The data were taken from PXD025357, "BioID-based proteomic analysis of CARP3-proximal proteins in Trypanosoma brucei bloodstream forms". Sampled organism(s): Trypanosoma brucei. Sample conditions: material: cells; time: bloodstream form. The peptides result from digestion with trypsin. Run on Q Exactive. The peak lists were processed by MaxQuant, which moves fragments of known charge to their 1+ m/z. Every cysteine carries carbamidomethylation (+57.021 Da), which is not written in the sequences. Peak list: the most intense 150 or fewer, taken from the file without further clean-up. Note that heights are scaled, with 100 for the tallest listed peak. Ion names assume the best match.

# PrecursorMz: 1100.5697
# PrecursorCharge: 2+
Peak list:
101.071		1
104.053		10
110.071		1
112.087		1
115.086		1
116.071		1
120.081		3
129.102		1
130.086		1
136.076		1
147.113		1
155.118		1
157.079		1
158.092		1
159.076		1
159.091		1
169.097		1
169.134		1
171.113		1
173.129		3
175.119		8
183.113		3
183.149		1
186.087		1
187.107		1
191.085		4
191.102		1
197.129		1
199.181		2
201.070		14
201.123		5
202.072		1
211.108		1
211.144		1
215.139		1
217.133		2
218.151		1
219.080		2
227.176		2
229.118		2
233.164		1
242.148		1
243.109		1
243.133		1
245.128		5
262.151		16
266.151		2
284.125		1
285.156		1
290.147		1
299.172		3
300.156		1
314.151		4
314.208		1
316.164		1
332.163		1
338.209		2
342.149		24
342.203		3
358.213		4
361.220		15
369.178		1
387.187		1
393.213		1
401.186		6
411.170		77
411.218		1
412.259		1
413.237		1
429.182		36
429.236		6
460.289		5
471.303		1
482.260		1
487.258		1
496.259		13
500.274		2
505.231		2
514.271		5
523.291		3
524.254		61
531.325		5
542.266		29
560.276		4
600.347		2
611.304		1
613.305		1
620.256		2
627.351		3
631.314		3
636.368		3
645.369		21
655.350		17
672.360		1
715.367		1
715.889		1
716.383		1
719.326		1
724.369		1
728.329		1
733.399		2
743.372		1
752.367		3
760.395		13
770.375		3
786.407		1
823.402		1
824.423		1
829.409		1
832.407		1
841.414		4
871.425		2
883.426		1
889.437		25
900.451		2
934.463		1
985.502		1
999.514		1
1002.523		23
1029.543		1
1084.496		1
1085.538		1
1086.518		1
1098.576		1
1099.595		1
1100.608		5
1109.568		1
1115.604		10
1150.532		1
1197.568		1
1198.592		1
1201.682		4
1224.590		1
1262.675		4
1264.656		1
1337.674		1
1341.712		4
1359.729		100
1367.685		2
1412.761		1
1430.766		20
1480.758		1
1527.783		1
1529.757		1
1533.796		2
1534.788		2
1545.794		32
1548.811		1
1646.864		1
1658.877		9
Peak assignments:
Imm-Q	101.071
Imm-M	104.053
Imm-R-NH3	112.087
Imm-F	120.081
y(1)-NH3	158.092
int AP	169.097
int AV	171.113
int SL-CO	173.129
y(1)	175.119
a(2)	183.113
int NA	186.087
int VS	187.107
int MS-CO	191.085
int LI-CO	199.181
int MS-H2O	201.070
int SL	201.123
int MS-H2O iso1	202.072
b(2)	211.108
int LE-CO	215.139
int MS	219.080
int LI	227.176
int ID	229.118
int LE	243.133
y(2)-NH3	245.128
y(2)	262.151
int DAP	284.125
int NAV	285.156
int IDA	300.156
a(3)	314.151
int SLI	314.208
int APF	316.164
int MSL	332.163
b(3)	342.149
int LID	342.203
int PFL	358.213
y(3)	361.220
a(4)	401.186
b(4)-H2O	411.170
int LIDA	413.237
b(4)	429.182
int SLID	429.236
y(4)	460.289
a(5)	514.271
b(5)-H2O	524.254
y(5)	531.325
b(5)	542.266
a(6)	627.351
y(6)	645.369
b(6)	655.350
int PFLLED	715.367
y(13)++	715.889
y(7)-NH3	743.372
b(7)-H2O	752.367
y(7)	760.395
b(7)	770.375
b(8)-H2O	823.402
b(8)	841.414
y(8)-H2O	871.425
y(8)	889.437
y(9)-NH3	985.502
y(9)	1002.523
b(10)	1085.538
y(10)-NH3	1098.576
y(10)	1115.604
y(11)	1262.675
y(12)-H2O	1341.712
y(12)	1359.729
y(13)-H2O	1412.761
y(13)	1430.766
y(14)-H2O	1527.783
y(14)	1545.794
y(15)	1658.877
Top candidate: [Gln->pyro-Glu]-QVMSLIDAPFLLEDNAVVSR - 0.99
Elemental formula: C98H158N24O31S; Theoretical neutral mass: 2199.1246 Da; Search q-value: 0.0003; Taxon: Trypanosoma brucei; Neutral mass: 2199.125 Da